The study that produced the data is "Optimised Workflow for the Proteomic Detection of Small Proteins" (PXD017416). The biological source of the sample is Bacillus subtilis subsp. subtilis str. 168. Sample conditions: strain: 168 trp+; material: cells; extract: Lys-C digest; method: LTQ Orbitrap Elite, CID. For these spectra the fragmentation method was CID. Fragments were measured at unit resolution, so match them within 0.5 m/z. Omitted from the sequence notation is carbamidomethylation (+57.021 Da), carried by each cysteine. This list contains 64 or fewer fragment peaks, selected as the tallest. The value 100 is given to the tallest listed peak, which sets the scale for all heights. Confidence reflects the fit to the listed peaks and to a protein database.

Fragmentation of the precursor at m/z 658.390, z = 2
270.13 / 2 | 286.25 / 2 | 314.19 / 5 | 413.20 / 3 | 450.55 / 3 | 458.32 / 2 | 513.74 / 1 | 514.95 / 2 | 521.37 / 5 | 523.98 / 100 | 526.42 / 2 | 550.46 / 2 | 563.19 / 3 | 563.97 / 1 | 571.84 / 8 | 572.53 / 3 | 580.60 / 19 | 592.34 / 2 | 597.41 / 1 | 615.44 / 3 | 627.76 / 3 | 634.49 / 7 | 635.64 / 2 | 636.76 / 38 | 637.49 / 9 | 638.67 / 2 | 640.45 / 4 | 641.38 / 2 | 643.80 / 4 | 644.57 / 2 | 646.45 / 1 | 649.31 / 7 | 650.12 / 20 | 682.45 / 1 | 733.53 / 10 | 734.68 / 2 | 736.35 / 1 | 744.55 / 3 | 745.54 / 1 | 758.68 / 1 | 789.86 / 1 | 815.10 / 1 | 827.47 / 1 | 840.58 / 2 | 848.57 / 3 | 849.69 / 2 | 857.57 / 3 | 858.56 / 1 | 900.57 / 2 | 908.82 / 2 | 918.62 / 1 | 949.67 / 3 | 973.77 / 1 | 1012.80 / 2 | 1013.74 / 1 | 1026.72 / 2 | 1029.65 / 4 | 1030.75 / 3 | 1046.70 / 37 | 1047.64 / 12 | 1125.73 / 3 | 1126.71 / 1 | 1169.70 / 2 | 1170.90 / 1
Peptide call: [+43.0058]-IIPTDVIAFRK
Certainty: 0.45
Not ruled out: [+43.0058]-IIPTDVLAFRK [0.45]
Precursor neutral mass: 1314.765 Da
Annotation, taking the likeliest candidate:
- 521.37: y4+
- 523.98: y9++
- 580.60: y10++
- 634.49: y5+
- 635.64: y5+ 13C
- 733.53: y6+
- 734.68: y6+ 13C
- 949.67: y8+
- 1029.65: y9-NH3+
- 1030.75: y9-NH3+ 13C
- 1046.70: y9+
- 1047.64: y9+ 13C
- 1169.70: b10+